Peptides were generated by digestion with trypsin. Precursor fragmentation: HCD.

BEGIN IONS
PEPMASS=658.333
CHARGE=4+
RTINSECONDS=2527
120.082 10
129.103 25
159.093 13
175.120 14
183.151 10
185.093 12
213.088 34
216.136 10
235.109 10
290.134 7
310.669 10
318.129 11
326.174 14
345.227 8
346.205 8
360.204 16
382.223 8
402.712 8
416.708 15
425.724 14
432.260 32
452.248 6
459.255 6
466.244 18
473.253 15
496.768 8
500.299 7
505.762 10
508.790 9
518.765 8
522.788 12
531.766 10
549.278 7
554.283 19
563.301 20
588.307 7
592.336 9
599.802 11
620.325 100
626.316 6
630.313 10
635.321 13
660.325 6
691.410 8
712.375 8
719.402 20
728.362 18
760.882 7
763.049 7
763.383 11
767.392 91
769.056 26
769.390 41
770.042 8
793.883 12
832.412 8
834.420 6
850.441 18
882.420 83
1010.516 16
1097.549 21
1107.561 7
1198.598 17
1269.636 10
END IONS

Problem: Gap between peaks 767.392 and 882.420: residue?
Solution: Observed difference: 115.028. Matching residue: aspartate (D). Residue mass: 115.027.

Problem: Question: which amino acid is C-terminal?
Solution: Arginine (R)

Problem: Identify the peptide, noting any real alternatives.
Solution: LPDPQRTHVMWATSKDFGMSGLR (0.99)

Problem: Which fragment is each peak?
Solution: 120.082 = imm F, 159.093 = imm W, 175.120 = y1, 183.151 = a2, 185.093 = PD-CO internal, 213.088 = PD internal, 216.136 = SK internal, 290.134 = MW-CO internal, 310.669 = y6²⁺, 318.129 = MW internal, 326.174 = b3, 345.227 = y3, 382.223 = PQR internal, 432.260 = y4, 473.253 = b8²⁺, 505.762 = y9²⁺, 522.788 = b9²⁺, 549.278 = y10²⁺, 563.301 = y5, 588.307 = b10²⁺, 599.802 = y11²⁺, 620.325 = y6, 626.316 = y12-H2O²⁺, 635.321 = y12²⁺, 719.402 = PQRTHV internal, 728.362 = y13²⁺, 767.392 = y7, 769.056 = y20³⁺, 769.390 = y20³⁺ iso1, 793.883 = y14²⁺, 882.420 = y8, 1010.516 = y9, 1097.549 = y10, 1198.598 = y11, 1269.636 = y12